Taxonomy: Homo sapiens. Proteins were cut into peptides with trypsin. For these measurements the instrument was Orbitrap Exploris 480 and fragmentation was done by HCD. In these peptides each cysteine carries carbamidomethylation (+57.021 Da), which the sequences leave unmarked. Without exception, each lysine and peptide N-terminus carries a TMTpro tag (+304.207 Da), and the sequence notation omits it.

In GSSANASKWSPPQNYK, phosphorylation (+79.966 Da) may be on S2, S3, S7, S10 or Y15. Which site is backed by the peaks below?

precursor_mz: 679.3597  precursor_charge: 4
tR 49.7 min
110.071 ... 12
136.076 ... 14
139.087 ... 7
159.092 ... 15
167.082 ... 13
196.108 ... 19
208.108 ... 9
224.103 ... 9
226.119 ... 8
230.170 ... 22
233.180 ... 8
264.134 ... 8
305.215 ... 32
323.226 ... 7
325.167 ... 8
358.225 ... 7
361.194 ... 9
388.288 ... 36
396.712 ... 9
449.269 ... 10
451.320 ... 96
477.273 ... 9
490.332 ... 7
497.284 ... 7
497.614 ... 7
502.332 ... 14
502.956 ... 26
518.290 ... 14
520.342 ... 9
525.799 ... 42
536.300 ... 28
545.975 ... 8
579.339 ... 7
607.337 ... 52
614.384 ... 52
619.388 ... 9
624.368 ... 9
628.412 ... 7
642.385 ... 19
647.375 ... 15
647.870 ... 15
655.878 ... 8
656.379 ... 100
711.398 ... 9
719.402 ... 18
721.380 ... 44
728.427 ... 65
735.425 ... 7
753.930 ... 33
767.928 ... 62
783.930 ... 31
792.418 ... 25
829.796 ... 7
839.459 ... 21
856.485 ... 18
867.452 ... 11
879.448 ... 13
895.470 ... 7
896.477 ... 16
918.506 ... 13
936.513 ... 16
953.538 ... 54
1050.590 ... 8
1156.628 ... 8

GSSANASKWS[Phospho]PPQNYK, modified at S10. A modification at S10 accounts for b8^2 at 656.379 and b7 at 879.448, whereas one at S7 does not. Looking at y2 at 614.384, y3 at 728.427 and y5 at 953.538, the match is with S10, not with Y15. b4 at 607.337, b8^2 at 656.379 and b5 at 721.380 will fit S10 but will not fit S3.

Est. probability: 0.98
Assignments: y1 (451.320), y2 (614.384), y3 (728.427), y4 (856.485), y5 (953.538), y5^2 (477.273), y6 (1050.590), y6^2 (525.799), b2 (449.269), b3 (536.300), b4 (607.337), b5 (721.380), b6 (792.418), b7 (879.448), b8^2 (656.379), y3-NH3 (711.398), y4-NH3 (839.459), y5-NH3 (936.513), b3-H2O (518.290), b8-H2O^2 (647.375), b8-NH3^2 (647.870), b10-H3PO4^2 (783.930), a4 (579.339), internal-PQ (226.119), internal-SK-H2O (502.332), internal-SK (520.342), internal-KW (619.388), imm. Y (136.076), imm. W (159.092), intact tag (305.215)